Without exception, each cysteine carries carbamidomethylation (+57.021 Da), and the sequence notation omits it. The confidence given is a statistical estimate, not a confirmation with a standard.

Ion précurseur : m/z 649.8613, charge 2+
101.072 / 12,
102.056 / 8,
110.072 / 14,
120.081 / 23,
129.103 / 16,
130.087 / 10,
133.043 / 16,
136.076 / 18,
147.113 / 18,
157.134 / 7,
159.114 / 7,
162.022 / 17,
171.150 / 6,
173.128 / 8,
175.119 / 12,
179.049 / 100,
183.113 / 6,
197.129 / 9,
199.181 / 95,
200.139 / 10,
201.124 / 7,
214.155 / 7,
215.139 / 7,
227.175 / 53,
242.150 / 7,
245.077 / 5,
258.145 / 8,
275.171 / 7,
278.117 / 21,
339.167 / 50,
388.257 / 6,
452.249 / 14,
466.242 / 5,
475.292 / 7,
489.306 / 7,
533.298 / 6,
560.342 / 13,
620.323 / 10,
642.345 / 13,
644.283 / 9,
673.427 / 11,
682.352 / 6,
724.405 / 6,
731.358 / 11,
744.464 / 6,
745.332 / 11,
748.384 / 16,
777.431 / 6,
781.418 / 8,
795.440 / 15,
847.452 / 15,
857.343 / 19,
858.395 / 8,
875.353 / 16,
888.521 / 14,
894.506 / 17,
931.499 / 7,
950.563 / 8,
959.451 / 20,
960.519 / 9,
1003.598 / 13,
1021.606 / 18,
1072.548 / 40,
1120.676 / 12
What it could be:
  LILTLTHGTAVC [99%]
PTMs: only the fixed ones
Monoisotopic mass: 1297.7064 Da
Explained intensity: 43%
Protein match: Fatty acid-binding protein, heart (FABP3, P05413)
Residues: 114-125
Species: Homo sapiens
Precursor neutral mass: 1297.708 Da
Specificity: one end was not made by the enzyme
Identified fragments: 110.07 immonium H, 133.04 immonium C(cam), 179.05 y1, 197.13 int LT-18, 199.18 a2, 215.14 int LT, 227.18 b2, 278.12 y2, 644.28 y6, 745.33 y7, 950.56 b9, 1003.60 b10-18, 1021.61 b10, 1072.55 y10, 1120.68 b11

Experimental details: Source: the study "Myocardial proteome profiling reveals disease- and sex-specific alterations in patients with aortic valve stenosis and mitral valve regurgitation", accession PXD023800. The sample was prepared from Homo sapiens. Conditions of this sample: run type: pooled QC; method: Q Exactive HF-X, label-free data-dependent acquisition, unfractionated. Protein digestion was performed with trypsin. Fragmentation type: HCD.